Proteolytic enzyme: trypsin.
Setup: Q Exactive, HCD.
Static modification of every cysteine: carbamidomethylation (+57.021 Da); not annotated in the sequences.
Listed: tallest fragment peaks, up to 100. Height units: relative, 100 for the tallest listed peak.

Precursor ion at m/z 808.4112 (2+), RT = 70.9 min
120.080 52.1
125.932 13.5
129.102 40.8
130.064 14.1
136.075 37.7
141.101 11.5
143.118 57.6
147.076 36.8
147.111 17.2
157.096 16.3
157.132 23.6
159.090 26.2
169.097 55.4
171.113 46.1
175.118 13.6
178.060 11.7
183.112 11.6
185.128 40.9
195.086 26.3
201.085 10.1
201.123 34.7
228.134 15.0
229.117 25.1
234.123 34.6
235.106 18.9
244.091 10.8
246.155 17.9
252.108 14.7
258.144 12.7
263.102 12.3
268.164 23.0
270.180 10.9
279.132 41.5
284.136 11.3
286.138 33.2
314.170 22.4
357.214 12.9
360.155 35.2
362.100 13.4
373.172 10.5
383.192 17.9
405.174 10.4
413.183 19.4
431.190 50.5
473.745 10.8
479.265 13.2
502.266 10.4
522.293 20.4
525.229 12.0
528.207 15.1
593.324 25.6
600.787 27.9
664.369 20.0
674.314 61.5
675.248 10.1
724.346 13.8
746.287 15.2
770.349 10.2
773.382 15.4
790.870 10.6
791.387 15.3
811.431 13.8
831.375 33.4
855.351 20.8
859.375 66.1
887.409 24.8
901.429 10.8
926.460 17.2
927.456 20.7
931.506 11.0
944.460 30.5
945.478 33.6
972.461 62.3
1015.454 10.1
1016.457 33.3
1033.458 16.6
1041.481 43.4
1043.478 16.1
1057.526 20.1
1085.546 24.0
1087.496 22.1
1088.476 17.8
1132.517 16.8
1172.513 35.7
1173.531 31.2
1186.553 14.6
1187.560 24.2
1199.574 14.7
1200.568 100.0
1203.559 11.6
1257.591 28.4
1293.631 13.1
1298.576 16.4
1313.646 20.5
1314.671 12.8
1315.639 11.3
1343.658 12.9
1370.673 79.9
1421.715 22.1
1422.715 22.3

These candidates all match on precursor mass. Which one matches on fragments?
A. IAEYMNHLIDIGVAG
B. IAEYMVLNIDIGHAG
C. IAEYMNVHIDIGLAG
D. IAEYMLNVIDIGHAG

Selected: A, IAEYMNHLIDIGVAG.

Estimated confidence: confident
Ions assigned: y2 = 147.076 | b2 = 185.128 | b3 = 314.170 | b7 = 859.375 | b8 = 972.461 | b9 = 1085.546 | b10 = 1200.568 | b10(2+) = 600.787 | b11 = 1313.646 | b12 = 1370.673 | y3-H2O = 228.134 | a2 = 157.132 | a7 = 831.375 | a8 = 944.460 | IGV internal = 270.180 | DIG internal = 286.138 | immonium Y = 136.075